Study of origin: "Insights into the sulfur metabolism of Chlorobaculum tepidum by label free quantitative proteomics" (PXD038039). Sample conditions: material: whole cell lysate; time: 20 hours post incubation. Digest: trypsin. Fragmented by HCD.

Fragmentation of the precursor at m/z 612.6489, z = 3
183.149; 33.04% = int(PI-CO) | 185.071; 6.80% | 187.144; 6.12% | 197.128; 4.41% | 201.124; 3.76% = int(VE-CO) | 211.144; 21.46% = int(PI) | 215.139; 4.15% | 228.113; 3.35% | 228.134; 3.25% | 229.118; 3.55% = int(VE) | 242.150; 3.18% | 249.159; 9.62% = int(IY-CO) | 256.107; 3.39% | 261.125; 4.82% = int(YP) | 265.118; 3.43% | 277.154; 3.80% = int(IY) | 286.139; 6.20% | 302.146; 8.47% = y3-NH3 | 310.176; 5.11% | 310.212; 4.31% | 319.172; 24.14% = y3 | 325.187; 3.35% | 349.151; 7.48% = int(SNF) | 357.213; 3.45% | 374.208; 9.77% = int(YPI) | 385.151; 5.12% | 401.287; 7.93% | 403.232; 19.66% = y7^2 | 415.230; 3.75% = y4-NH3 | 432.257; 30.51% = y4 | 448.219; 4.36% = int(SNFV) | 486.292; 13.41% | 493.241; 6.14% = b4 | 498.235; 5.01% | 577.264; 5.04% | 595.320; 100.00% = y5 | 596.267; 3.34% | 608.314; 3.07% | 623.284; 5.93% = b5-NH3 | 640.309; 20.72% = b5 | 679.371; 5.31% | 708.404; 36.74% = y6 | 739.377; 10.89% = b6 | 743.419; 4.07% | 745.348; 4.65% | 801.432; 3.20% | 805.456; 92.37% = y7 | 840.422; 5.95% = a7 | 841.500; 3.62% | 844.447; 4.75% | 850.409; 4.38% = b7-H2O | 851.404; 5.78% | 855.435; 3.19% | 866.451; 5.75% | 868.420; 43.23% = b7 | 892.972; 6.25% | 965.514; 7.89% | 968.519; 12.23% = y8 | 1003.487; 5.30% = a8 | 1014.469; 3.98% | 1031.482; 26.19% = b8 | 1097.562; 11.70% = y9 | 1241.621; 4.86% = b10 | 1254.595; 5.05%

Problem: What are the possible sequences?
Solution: KYSNFVEYPIYIGSR, near certain

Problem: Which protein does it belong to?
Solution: Chaperone protein HtpG (htpG, Q8KE61), residues 207 to 221.

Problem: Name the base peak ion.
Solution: The ion observed at m/z 595.320 is y5. It represents the last 5 residues (YIGSR), charge 1+.

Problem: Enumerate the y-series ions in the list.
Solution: y3, y4, y5, y6, y7, y8 and y9.

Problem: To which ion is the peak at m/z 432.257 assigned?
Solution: The ion y4 gives the peak at m/z 432.257; it corresponds to the last 4 residues (IGSR), charge 1+.